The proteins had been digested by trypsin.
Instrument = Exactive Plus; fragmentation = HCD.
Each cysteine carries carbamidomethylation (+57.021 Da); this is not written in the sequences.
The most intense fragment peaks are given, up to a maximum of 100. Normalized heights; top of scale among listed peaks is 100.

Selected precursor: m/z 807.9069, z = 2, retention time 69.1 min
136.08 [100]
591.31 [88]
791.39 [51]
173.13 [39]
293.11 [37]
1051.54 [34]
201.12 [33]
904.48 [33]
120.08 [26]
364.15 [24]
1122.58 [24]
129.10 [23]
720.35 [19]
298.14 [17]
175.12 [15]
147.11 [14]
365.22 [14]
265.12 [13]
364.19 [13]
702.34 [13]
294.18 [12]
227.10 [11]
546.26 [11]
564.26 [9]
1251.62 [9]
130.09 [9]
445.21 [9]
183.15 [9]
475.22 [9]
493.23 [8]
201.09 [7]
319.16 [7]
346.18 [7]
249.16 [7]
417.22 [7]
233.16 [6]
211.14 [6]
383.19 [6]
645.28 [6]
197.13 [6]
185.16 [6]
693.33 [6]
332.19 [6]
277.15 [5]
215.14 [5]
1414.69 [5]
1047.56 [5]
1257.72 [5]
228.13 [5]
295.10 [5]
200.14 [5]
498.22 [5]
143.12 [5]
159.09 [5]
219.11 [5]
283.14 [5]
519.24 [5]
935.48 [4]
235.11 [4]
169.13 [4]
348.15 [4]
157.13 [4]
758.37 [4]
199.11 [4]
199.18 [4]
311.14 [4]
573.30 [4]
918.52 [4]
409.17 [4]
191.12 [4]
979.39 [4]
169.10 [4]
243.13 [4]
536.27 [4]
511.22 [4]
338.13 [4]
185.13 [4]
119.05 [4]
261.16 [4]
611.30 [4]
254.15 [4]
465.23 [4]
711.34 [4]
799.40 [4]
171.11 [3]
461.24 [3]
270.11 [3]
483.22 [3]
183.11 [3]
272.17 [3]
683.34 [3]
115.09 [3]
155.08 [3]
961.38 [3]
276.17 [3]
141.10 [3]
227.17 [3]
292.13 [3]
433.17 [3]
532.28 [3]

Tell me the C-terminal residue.
The residue is lysine (K).

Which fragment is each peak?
{"147.11": "y1", "294.18": "y2", "365.22": "y3", "591.31": "y5", "720.35": "y6", "791.39": "y7", "904.48": "y8", "1051.54": "y9", "1122.58": "y10", "1251.62": "y11", "1414.69": "y12", "201.12": "b2", "364.19": "b3", "493.23": "b4", "564.26": "b5", "711.34": "b6", "129.10": "y1-H2O", "130.09": "y1-NH3", "276.17": "y2-H2O", "277.15": "y2-NH3", "573.30": "y5-H2O", "702.34": "y6-H2O", "183.11": "b2-H2O", "346.18": "b3-H2O", "475.22": "b4-H2O", "546.26": "b5-H2O", "693.33": "b6-H2O", "173.13": "a2", "465.23": "a4", "536.27": "a5", "683.34": "a6", "157.13": "int. IA-CO", "185.13": "int. IA", "191.12": "int. AF-CO", "199.11": "int. EP-CO", "201.09": "int. EA", "219.11": "int. AF", "227.10": "int. EP", "233.16": "int. FI-CO", "261.16": "int. FI", "265.12": "int. YE-CO", "293.11": "int. YE", "298.14": "int. AEP", "332.19": "int. AFI", "348.15": "int. EAF", "364.15": "int. YEA", "445.21": "int. PEAF", "461.24": "int. EAFI", "511.22": "int. YEAF", "120.08": "imm. F", "136.08": "imm. Y"}

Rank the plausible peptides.
SLYEAFIAEPEAFK [secure, 99%]

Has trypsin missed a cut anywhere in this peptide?
Zero missed sites.